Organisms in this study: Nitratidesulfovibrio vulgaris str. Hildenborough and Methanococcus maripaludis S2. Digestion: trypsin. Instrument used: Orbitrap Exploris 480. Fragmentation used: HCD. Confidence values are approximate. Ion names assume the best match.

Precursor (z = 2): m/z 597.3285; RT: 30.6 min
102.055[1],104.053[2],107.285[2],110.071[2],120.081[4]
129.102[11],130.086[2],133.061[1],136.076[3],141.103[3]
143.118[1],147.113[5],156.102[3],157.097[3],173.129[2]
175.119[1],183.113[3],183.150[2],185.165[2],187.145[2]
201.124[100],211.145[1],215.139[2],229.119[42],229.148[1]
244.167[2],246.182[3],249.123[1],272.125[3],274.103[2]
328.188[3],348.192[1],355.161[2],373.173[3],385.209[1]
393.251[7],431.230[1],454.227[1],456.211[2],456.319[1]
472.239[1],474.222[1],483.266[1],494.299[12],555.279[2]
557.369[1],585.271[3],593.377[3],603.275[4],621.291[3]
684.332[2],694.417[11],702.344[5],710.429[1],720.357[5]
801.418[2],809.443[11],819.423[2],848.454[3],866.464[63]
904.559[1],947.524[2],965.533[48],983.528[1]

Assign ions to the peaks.
147.113 is y1 | 246.182 is y2 | 393.251 is y3 | 494.299 is y4 | 694.417 is y6 | 809.443 is y7 | 866.464 is y8 | 965.533 is y9 | 483.266 is y9 2+ | 229.119 is b2 | 328.188 is b3 | 385.209 is b4 | 129.102 is y1-H2O | 130.086 is y1-NH3 | 848.454 is y8-H2O | 947.524 is y9-H2O | 201.124 is a2 | 157.097 is internal-VG | 249.123 is internal-TF | 272.125 is internal-VGD | 274.103 is internal-GDT | 348.192 is internal-VTF | 373.173 is internal-VGDT | 120.081 is immonium F

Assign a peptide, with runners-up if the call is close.
* DIVGDTVTFVK (very high, 99%)

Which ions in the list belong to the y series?
y1, y2, y3, y4, y6, y7, y8 and y9.

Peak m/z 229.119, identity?
The m/z 229.119 peak is b2, meaning the first 2 residues (DI), charge 1+.